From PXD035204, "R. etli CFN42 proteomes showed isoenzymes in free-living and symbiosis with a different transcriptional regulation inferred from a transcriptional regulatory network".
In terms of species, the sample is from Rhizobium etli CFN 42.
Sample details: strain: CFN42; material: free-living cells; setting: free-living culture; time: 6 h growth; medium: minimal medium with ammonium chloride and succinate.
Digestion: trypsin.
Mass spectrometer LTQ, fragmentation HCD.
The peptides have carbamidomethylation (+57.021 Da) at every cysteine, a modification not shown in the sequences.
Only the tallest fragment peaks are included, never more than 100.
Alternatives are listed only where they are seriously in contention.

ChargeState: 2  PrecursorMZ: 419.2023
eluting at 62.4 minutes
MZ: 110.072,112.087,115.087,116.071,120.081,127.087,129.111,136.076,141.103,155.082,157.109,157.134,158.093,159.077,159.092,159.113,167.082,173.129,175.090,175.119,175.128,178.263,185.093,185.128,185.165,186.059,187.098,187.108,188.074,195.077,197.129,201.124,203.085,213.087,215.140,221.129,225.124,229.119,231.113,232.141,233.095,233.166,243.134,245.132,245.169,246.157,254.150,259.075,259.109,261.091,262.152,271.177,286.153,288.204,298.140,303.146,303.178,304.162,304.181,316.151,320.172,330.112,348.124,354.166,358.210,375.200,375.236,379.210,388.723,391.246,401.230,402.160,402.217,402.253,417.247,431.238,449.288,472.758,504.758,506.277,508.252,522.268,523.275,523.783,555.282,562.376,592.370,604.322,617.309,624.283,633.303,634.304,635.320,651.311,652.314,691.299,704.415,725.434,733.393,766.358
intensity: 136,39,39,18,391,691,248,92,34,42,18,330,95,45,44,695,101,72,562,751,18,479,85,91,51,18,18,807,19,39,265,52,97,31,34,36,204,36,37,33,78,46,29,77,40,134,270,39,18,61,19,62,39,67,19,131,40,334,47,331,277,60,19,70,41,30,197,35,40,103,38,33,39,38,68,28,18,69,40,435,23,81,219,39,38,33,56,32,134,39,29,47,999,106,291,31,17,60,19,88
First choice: AMEMSLR (secure)
Monoisotopic mass: 836.3884 Da; Precursor mass error: +1.9 ppm; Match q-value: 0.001; Protein's organism: Rhizobium etli; Measured neutral mass: 836.390 Da; Order not fixed by the main ion series: none
Peak labels: 112.087 = imm. R-NH3; 157.109 = y1-H2O; 158.093 = y1-NH3; 175.090 = a2; 175.119 = y1; 203.085 = b2; 271.177 = y2-NH3; 288.204 = y2; 330.112 = int(EMS-H2O); 348.124 = int(EMS); 358.210 = y3-NH3; 375.236 = y3; 506.277 = y4; 617.309 = y5-H2O; 635.320 = y5; 766.358 = y6